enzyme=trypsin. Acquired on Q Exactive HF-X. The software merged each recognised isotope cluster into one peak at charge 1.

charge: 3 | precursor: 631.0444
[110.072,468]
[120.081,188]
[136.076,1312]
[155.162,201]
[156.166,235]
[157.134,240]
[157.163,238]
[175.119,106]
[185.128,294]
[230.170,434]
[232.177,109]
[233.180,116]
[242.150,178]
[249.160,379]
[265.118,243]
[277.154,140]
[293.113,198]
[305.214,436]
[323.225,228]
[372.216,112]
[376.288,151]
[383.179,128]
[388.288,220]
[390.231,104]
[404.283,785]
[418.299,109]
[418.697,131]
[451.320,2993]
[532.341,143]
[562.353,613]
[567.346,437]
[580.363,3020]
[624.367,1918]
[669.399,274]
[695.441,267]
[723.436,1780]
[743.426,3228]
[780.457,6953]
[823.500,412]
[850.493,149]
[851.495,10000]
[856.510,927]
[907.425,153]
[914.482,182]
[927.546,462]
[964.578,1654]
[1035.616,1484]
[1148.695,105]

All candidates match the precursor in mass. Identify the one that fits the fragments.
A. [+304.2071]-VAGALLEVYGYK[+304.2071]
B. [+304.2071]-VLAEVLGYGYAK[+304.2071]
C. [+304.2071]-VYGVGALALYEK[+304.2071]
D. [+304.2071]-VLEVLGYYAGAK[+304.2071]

Chosen: C ([+304.2071]-VYGVGALALYEK[+304.2071]). Matched b and y fragment ions: 3 for A, 2 for B, 15 for C and 2 for D.

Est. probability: 0.99
What each peak is: 136.08 (imm(Y)); 157.13 (internal AL-CO); 185.13 (internal AL); 242.15 (internal GAL); 249.16 (internal LY-CO); 265.12 (internal YE-CO); 277.15 (internal LY); 293.11 (internal YE); 305.21 (intact tag); 372.22 (y3++); 376.29 (a1); 404.28 (b1); 451.32 (y1); 562.35 (y2-H2O); 567.35 (b2); 580.36 (y2); 624.37 (b3); 695.44 (a4); 723.44 (b4); 743.43 (y3); 780.46 (b5); 823.50 (a6); 851.50 (b6); 856.51 (y4); 927.55 (y5); 964.58 (b7); 1035.62 (b8); 1148.70 (b9)